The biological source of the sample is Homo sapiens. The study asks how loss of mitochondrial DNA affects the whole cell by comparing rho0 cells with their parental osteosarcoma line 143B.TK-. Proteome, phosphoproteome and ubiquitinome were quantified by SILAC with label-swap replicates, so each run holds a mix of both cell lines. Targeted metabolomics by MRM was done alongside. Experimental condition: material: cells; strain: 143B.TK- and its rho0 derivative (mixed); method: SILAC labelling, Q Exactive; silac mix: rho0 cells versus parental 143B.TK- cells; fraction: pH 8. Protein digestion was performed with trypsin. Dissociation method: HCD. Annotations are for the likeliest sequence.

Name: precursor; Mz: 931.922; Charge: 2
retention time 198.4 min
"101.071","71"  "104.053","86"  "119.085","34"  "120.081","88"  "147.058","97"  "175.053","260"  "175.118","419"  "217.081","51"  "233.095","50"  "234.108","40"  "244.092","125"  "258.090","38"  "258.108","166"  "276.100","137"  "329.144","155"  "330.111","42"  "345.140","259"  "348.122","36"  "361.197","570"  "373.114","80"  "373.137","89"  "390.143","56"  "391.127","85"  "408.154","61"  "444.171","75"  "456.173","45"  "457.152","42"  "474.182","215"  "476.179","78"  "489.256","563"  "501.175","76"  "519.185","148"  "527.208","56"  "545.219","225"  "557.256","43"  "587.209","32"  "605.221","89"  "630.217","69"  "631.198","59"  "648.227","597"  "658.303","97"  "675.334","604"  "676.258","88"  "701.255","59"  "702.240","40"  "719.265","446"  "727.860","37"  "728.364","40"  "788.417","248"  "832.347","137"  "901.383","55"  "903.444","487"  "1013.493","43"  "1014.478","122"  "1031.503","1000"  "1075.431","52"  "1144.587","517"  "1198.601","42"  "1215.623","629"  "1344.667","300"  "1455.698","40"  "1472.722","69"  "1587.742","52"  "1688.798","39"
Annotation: {"y1 +R": 175.118, "y2 +W": 361.197, "y3 +Q": 489.256, "y4 +W": 675.334, "y5 +L": 788.417, "y6 +D": 903.444, "y7 +Q": 1031.503, "y8 +I": 1144.587, "y9 +A": 1215.623, "y10 +E": 1344.667, "y11 +Q": 1472.722, "y12 +D": 1587.742, "y13 +T": 1688.798, "b1 +[Carbamyl]-M": 175.053, "b2 +T": 276.100, "b3 +D": 391.127, "b4 +Q": 519.185, "b5 +E": 648.227, "b6 +A": 719.265, "b7 +I": 832.347, "b9 +QD": 1075.431, "y4-NH3": 658.303, "y7-H2O": 1013.493, "y7-NH3": 1014.478, "y9-NH3": 1198.601, "y11-NH3": 1455.698, "y11-H2O²⁺": 727.860, "b2-H2O": 258.090, "b3-H2O": 373.114, "b4-H2O": 501.175, "b5-H2O": 630.217, "b5-NH3": 631.198, "b6-H2O": 701.255, "b6-NH3": 702.240, "a1": 147.058, "int(TD)": 217.081, "int(DQ)": 244.092, "int(QE)": 258.108, "int(QEA)": 329.144, "int(TDQ)": 345.140, "int(DQE)": 373.137, "int(DQEA)": 444.171, "int(TDQE)": 474.182, "Imm-Q": 101.071, "Imm-M": 104.053, "y11-H2O²⁺+i": 728.364}
Ranked matches:
  [Carbamyl]-MTDQEAIQDLWQWR (confidence 99%)
Modified residues: carbamylation on the N-terminus | Intensity explained: 89% | Protein: Nucleophosmin (NPM1, P06748) | Species: Homo sapiens